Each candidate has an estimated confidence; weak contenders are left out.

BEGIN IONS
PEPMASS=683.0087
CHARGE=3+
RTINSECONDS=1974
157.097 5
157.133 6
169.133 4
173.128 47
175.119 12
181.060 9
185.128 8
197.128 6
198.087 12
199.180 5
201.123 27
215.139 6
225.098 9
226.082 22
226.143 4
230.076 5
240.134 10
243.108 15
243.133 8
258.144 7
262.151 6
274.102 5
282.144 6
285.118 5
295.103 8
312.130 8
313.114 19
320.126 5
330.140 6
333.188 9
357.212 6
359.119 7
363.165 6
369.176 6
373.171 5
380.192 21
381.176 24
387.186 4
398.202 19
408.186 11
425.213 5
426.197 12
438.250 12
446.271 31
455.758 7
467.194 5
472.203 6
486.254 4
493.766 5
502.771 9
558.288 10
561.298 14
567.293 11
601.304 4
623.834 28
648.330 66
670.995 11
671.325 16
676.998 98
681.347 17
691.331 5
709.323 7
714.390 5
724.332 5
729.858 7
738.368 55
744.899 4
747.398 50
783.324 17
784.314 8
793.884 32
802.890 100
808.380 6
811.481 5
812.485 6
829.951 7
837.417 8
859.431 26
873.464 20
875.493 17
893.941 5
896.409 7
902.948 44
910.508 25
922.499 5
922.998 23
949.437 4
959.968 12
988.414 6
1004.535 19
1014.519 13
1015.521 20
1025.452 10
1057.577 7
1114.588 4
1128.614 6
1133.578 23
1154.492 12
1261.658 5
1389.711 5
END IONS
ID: QNSIENDIEEKVSDLASR [90%]
PTMs: none; Chemical formula: C83H139N25O35; Monoisotopic mass: 2045.9865 Da; Error: +8.7 ppm; Source protein: Nucleosome-remodeling factor subunit BPTF (BPTF, Q12830); Neutral mass: 2046.004 Da
Assigned peaks:
* 157.13 = internal LA-CO
* 173.13 = internal SI-CO
* 175.12 = y1
* 185.13 = internal LA
* 201.12 = internal SI
* 215.14 = internal IE-CO
* 225.10 = b2-H2O
* 226.08 = b2-NH3
* 230.08 = internal ND
* 240.13 = internal EK-H2O
* 243.11 = b2
* 243.13 = internal IE
* 258.14 = internal EK
* 262.15 = y2
* 312.13 = b3-H2O
* 313.11 = b3-NH3
* 330.14 = b3
* 333.19 = y3
* 357.21 = internal EKV
* 359.12 = internal END
* 369.18 = internal EEK-H2O
* 387.19 = internal EEK
* 425.21 = b4-H2O
* 426.20 = b4-NH3
* 438.25 = y8++
* 446.27 = y4
* 472.20 = internal IEND
* 486.25 = internal EEKV
* 493.77 = y9-H2O++
* 502.77 = y9++
* 558.29 = y10-H2O++
* 561.30 = y5
* 567.29 = y10++
* 623.83 = y11++
* 648.33 = y6
* 677.00 = parent-H2O+++
* 681.35 = y12++
* 691.33 = b12-H2O++
* 729.86 = y13-NH3++
* 738.37 = y13++
* 747.40 = y7
* 783.32 = b7-H2O
* 784.31 = b7-NH3
* 793.88 = y14-H2O++
* 802.89 = y14++
* 859.43 = y15++
* 875.49 = y8
* 893.94 = y16-H2O++
* 896.41 = b8-H2O
* 902.95 = y16++
* 959.97 = y17++
* 1004.54 = y9
* 1025.45 = b9-H2O
* 1133.58 = y10
* 1154.49 = b10-H2O

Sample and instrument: The sample originates from Homo sapiens. Recorded for this sample: strain: HEK293T; material: cells. Digestion was done with trypsin. MS2 fragmentation method: HCD.